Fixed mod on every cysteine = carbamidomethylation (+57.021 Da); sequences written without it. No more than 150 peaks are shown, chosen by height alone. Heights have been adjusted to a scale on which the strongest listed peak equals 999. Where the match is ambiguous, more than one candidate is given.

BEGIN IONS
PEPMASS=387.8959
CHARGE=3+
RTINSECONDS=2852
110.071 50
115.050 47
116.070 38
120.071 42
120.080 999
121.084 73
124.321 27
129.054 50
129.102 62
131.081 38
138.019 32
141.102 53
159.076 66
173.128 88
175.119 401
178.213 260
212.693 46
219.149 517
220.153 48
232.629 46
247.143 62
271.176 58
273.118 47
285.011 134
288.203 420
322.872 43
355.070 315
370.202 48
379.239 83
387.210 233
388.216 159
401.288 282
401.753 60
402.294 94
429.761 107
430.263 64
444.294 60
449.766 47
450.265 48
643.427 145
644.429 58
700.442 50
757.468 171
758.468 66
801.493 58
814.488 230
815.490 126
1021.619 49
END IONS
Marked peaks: {"175.12": "y1 +R", "288.20": "y2 +L", "401.29": "y3 +I", "643.43": "y4 +K[GG]", "757.47": "y5 +N", "379.24": "y5^2", "814.49": "y6 +G", "247.14": "b2 +FV", "271.18": "y2-NH3", "449.77": "y7-NH3^2", "219.15": "a2", "131.08": "TG-CO internal", "159.08": "TG internal", "273.12": "TGN internal", "120.08": "immonium F", "121.08": "immonium F iso1", "220.15": "a2 iso1", "402.29": "y3 iso1", "450.27": "y7-NH3^2 iso1", "644.43": "y4 iso1", "758.47": "y5 iso1", "815.49": "y6 iso1"}
Match: FVTGNK[GG]ILR 0.99
Modifications: a diglycine remnant of ubiquitin on K6 | Theoretical neutral mass: 1160.6666 Da | Precursor mass error: -0.6 ppm | Bond coverage: 7 of 8 | From protein: Small ribosomal subunit protein uS15 (RPS13, P62277) | Organism: Homo sapiens | Observed mass: 1160.666 Da

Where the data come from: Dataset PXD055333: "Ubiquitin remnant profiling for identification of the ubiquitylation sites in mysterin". Material from Homo sapiens was analysed. Sample conditions: strain: HEK293T; material: cells; genotype: mysterin RING finger and RZ finger mutant (H4014N/H4509A) overexpression; extract: K-ε-GG ubiquitin remnant peptide enrichment. Peptides were generated by digestion with trypsin. Peptides were fragmented with HCD and the spectra were recorded on Orbitrap Fusion Lumos.